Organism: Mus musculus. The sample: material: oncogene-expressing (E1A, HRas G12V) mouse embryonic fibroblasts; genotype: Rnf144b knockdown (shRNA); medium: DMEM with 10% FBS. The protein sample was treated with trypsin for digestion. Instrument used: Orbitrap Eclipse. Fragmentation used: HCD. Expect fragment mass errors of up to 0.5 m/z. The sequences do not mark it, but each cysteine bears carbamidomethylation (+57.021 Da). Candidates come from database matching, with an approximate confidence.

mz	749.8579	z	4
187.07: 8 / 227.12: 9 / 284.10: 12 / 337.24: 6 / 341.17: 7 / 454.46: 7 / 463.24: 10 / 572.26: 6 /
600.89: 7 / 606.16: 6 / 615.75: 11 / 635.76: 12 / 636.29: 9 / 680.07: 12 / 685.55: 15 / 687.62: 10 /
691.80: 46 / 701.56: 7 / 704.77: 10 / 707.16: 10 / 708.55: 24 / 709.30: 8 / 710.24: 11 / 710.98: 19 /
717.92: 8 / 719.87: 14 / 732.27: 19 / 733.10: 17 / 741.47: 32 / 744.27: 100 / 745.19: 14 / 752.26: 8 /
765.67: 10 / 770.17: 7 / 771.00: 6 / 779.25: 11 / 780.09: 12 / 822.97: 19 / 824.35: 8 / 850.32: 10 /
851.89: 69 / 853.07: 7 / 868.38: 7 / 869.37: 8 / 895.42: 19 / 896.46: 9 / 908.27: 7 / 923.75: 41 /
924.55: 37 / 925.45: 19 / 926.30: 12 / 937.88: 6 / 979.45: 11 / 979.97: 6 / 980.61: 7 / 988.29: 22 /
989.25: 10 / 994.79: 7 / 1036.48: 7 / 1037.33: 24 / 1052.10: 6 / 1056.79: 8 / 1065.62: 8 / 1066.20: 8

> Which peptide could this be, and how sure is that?
EPTPSEQVGPEGSGSAAGESRPILTEEER
How sure: 99%

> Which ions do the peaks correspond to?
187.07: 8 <?> / 227.12: 9 <b2> / 284.10: 12 <?> / 337.24: 6 <?> / 341.17: 7 <?> / 454.46: 7 <?> / 463.24: 10 <?> / 572.26: 6 <?> /
600.89: 7 <?> / 606.16: 6 <?> / 615.75: 11 <?> / 635.76: 12 <?> / 636.29: 9 <?> / 680.07: 12 <y11++> / 685.55: 15 <?> / 687.62: 10 <?> /
691.80: 46 <y20+++> / 701.56: 7 <?> / 704.77: 10 <?> / 707.16: 10 <?> / 708.55: 24 <y12++> / 709.30: 8 <?> / 710.24: 11 <?> / 710.98: 19 <?> /
717.92: 8 <?> / 719.87: 14 <?> / 732.27: 19 <?> / 733.10: 17 <?> / 741.47: 32 <?> / 744.27: 100 <y13++> / 745.19: 14 <?> / 752.26: 8 <b7-NH3> /
765.67: 10 <?> / 770.17: 7 <?> / 771.00: 6 <?> / 779.25: 11 <y14++> / 780.09: 12 <?> / 822.97: 19 <y15++> / 824.35: 8 <?> / 850.32: 10 <b8-H2O> /
851.89: 69 <y16++> / 853.07: 7 <?> / 868.38: 7 <b8> / 869.37: 8 <?> / 895.42: 19 <y17++> / 896.46: 9 <?> / 908.27: 7 <?> / 923.75: 41 <y18++> /
924.55: 37 <?> / 925.45: 19 <?> / 926.30: 12 <?> / 937.88: 6 <?> / 979.45: 11 <?> / 979.97: 6 <?> / 980.61: 7 <?> / 988.29: 22 <y19++> /
989.25: 10 <?> / 994.79: 7 <?> / 1036.48: 7 <y20++> / 1037.33: 24 <?> / 1052.10: 6 <?> / 1056.79: 8 <?> / 1065.62: 8 <?> / 1066.20: 8 <?>

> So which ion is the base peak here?
The ion y13++ accounts for m/z 744.27: the last 13 residues (AGESRPILTEEER), charge 2+.